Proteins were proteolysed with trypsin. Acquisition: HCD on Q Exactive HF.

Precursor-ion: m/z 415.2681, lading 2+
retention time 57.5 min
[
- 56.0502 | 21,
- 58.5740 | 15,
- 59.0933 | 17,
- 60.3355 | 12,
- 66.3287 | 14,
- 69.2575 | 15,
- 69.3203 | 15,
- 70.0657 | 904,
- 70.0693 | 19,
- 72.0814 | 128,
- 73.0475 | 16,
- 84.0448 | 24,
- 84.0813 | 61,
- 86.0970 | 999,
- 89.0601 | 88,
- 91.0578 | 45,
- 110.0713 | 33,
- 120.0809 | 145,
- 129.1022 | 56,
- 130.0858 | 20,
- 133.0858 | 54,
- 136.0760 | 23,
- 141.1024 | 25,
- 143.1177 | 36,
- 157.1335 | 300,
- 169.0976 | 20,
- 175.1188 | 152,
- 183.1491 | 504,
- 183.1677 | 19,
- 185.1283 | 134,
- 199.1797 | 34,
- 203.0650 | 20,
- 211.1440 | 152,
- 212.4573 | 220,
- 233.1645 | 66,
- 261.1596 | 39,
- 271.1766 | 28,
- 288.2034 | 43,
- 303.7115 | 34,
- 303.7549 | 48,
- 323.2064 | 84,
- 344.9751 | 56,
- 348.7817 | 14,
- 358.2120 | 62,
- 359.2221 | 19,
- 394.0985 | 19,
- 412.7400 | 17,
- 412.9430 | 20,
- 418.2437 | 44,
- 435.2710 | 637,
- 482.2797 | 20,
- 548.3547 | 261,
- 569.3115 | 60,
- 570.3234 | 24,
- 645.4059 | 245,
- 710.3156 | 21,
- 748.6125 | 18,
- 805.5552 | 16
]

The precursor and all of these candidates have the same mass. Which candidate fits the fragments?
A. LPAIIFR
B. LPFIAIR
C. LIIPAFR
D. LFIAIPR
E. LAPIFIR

E, LAPIFIR.

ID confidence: confident
Ion assignments:
- immonium P, 70.07
- immonium L/I, 86.10
- immonium F, 120.08
- internal AP-CO, 141.10
- a2+, 157.13
- internal AP, 169.10
- y1+, 175.12
- internal PI-CO, 183.15
- b2+, 185.13
- internal PI, 211.14
- internal IF-CO, 233.16
- internal IF, 261.16
- y2-NH3+, 271.18
- y2+, 288.20
- y5++, 323.21
- internal PIF, 358.21
- y3-NH3+, 418.24
- y3+, 435.27
- y4+, 548.35
- y5+, 645.41